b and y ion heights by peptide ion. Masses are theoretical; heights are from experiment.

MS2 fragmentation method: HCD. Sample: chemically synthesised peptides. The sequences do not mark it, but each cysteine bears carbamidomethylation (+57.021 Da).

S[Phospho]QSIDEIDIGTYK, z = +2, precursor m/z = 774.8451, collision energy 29
    147.113  180 "y1"
    296.064  250 "b2"
    310.176  130 "y2"
    383.096  150 "b3"
    468.245  380 "y4"
    581.329  370 "y5"
    696.356  400 "y6"
    809.440  230 "y7"
    938.483  310 "y8"
    1053.510  1000 "y9"
    1166.594  460 "y10"
    1253.626  320 "y11"

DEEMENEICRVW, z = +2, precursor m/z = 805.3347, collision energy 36
    205.097  140 "y1"
    245.077  1000 "b2"
    304.166  50 "y2"
    374.119  660 "b3"
    460.267  230 "y3"
    505.160  70 "b4"
    620.297  490 "y4"
    634.202  30 "b5"
    733.381  360 "y5"
    862.424  210 "y6"
    877.288  40 "b7"
    976.467  420 "y7"
    1105.510  320 "y8"
    1236.550  150 "y9"
    1306.504  40 "b10"
    1365.593  30 "y10"

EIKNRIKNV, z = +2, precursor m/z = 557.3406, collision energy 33
    118.086  90 "y1"
    232.129  290 "y2"
    360.224  200 "y3"
    377.732  140 "b6++"
    436.277  600 "y7++"
    441.780  140 "b7++"
    492.819  360 "y8++"
    498.801  850 "b8++"
    629.409  120 "y5"
    641.373  210 "b5"
    743.452  650 "y6"
    754.457  150 "b6"
    871.547  1000 "y7"
    882.552  460 "b7"

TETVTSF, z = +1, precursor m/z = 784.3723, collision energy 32
    166.086  103 "y1"
    231.098  912 "b2"
    253.118  235 "y2"
    332.145  1000 "b3"
    354.166  177 "y3"
    431.214  103 "b4"
    532.261  74 "b5"

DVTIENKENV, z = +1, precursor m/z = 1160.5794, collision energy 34
    118.086  10 "y1"
    215.103  310 "b2"
    232.129  40 "y2"
    316.150  1000 "b3"
    361.172  20 "y3"
    429.234  260 "b4"
    489.267  520 "y4"
    558.277  260 "b5"
    603.310  380 "y5"
    672.320  70 "b6"
    732.352  200 "y6"
    800.415  60 "b7"
    845.436  60 "y7"
    929.457  460 "b8"
    946.484  60 "y8"
    1043.500  110 "b9"
    1045.552  20 "y9"

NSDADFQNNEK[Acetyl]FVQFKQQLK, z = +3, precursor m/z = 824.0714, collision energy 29
    147.113  210 "y1"
    202.082  1000 "b2"
    260.197  170 "y2"
    317.109  550 "b3"
    388.146  160 "b4"
    388.255  120 "y3"
    503.173  200 "b5"
    509.806  110 "y8++"
    516.314  390 "y4"
    583.340  140 "y9++"
    644.409  290 "y5"
    650.242  40 "b6"
    668.393  150 "y10++"
    732.914  130 "y11++"
    789.936  380 "y12++"
    791.477  420 "y6"
    846.957  860 "y13++"
    910.986  490 "y14++"
    919.536  440 "y7"
    984.521  720 "y15++"
    1018.604  410 "y8"
    1042.034  530 "y16++"
    1077.553  350 "y17++"
    1135.066  320 "y18++"
    1165.673  480 "y9"
    1178.582  60 "y19++"
    1335.778  160 "y10"

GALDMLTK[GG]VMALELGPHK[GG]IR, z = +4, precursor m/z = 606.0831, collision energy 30
    129.066  110 "b2"
    175.119  50 "y1"
    242.150  80 "b3"
    288.203  30 "y2"
    357.177  80 "b4"
    382.730  80 "y5++"
    411.241  120 "y6++"
    467.783  230 "y7++"
    472.747  40 "b8++"
    488.217  90 "b5"
    532.304  200 "y8++"
    573.994  120 "y13+++"
    588.846  400 "y9++"
    601.301  70 "b6"
    607.677  250 "y14+++"
    624.365  870 "y10++"
    645.372  150 "y15+++"
    689.052  140 "y16+++"
    689.885  1000 "y11++"
    702.349  50 "b7"
    727.394  290 "y17+++"
    739.419  350 "y12++"
    764.453  170 "y5"
    765.089  140 "y18+++"
    821.474  290 "y6"
    860.488  160 "y13++"
    911.012  230 "y14++"
    934.558  120 "y7"
    944.487  130 "b8"
    946.492  60 "b17++"
    967.554  80 "y15++"
    1043.555  100 "b9"
    1063.601  70 "y8"

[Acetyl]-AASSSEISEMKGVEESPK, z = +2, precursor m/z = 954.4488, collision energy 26
    185.092  190 "b2"
    244.166  840 "y2"
    331.198  400 "y3"
    359.156  200 "b4"
    460.240  140 "y4"
    575.231  350 "b6"
    589.283  280 "y5"
    667.337  240 "y12++"
    688.315  320 "b7"
    745.373  610 "y7"
    775.374  290 "y14++"
    818.890  220 "y15++"
    862.406  400 "y16++"
    873.468  350 "y8"
    897.925  360 "y17++"
    1004.508  420 "y9"
    1133.551  350 "y10"
    1220.583  1000 "y11"
    1319.615  150 "b13"
    1333.667  310 "y12"
    1549.741  160 "y14"
    1664.732  170 "b16"